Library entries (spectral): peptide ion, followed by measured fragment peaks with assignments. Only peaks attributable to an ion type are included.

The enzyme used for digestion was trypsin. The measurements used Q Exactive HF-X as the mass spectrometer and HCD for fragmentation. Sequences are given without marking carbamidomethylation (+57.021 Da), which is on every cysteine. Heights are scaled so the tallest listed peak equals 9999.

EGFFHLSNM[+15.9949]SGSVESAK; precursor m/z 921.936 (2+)
110.073:2209 <immonium H>; 120.083:1482 <immonium F>; 129.104:1953 <y1-H2O>; 130.089:1070 <y1-NH3>; 147.115:2533 <y1>
187.074:547 <b2>; 201.126:1466 <y2-NH3>; 218.154:1665 <y2>; 229.122:930 <int(VE)>; 251.154:803 <int(HL)>
285.137:502 <int(FH)>; 305.186:3629 <y3>; 334.144:1801 <b3>; 434.230:2457 <y4>; 533.299:776 <y5>
590.283:1888 <a5>; 600.263:1471 <b5-H2O>; 618.278:3972 <b5>; 646.781:543 <b12-H2O++>; 649.831:1314 <y13-CH4SO++>
677.353:924 <y7>; 681.829:3835 <y13++>; 703.367:1489 <a6>; 713.353:1012 <b6-H2O>; 731.360:4758 <b6>
755.366:1539 <y14++>; 764.384:1011 <y8>; 800.381:720 <b7-H2O>; 818.395:1217 <b7>; 828.897:533 <y15++>
847.421:534 <y9-CH4SO>; 889.931:9999 <precursor-CH4SO++>; 911.426:605 <y9>; 912.928:7821 <precursor-H2O++>; 1025.476:1191 <y10>
1048.507:2701 <y11-CH4SO>; 1112.500:5094 <y11>; 1161.597:1535 <y12-CH4SO>; 1225.590:2916 <y12>; 1298.649:672 <y13-CH4SO>
1362.646:1010 <y13>; 1538.677:569 <b14>
Estimated probability: 0.99

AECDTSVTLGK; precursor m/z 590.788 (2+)
102.057:2969 <immonium E>; 129.104:6243 <y1-H2O>; 130.088:1729 <y1-NH3>; 133.045:4132 <immonium C(cam)>; 147.115:3928 <y1>
173.095:9999 <a2>; 186.127:1328 <y2-H2O>; 187.111:7570 <y2-NH3>; 201.089:5608 <b2>; 204.137:4990 <y2>
317.222:2129 <y3>; 361.123:1018 <b3>; 377.119:1184 <int(CDT)>; 418.271:5084 <y4>; 481.741:1489 <y9-H2O++>
490.746:3170 <y9++>; 517.342:1103 <y5>; 604.373:2840 <y6>; 705.426:4206 <y7>; 820.451:5239 <y8>
980.484:7020 <y9>
Estimated probability: 0.99

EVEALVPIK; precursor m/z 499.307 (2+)
102.057:2246 <a1>; 129.104:2949 <y1-H2O>; 130.088:1198 <y1-NH3>; 147.115:2692 <y1>; 201.126:7835 <a2>
211.111:2318 <b2-H2O>; 229.122:1398 <b2>; 260.200:646 <y2>; 314.177:533 <int(EAL)>; 340.156:2190 <b3-H2O>
357.255:9999 <y3>; 411.189:2211 <b4-H2O>; 456.325:2044 <y4>; 524.273:383 <b5-H2O>; 569.408:1187 <y5>
640.446:2257 <y6>; 720.403:9299 <b7-H2O>; 751.479:844 <y7-H2O>; 769.492:2935 <y7>
Estimated probability: 0.99

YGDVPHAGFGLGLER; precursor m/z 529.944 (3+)
102.057:191 <immonium E>; 110.073:872 <immonium H>; 120.083:1191 <immonium F>; 136.078:9999 <immonium Y>; 143.120:360 <int(GL-CO)>
171.115:275 <int(GL)>; 175.122:898 <y1>; 193.100:600 <a2>; 207.127:400 <int(PH-CO)>; 221.095:741 <b2>
235.123:1699 <int(PH)>; 272.128:270 <int(GDV)>; 284.201:222 <int(LGL)>; 304.169:317 <y2>; 306.161:307 <int(PHA)>
335.162:200 <b6++>; 336.123:828 <b3>; 399.192:219 <b8++>; 474.273:1349 <y4>; 568.311:365 <y11-H2O++>
577.318:3469 <y11++>; 626.856:514 <y12++>; 644.382:669 <y6>; 684.369:328 <y13++>; 712.878:2192 <y14++>
791.459:300 <y7>; 848.475:1680 <y8>; 919.513:1866 <y9>; 1056.572:556 <y10>; 1153.628:486 <y11>
Estimated probability: 0.99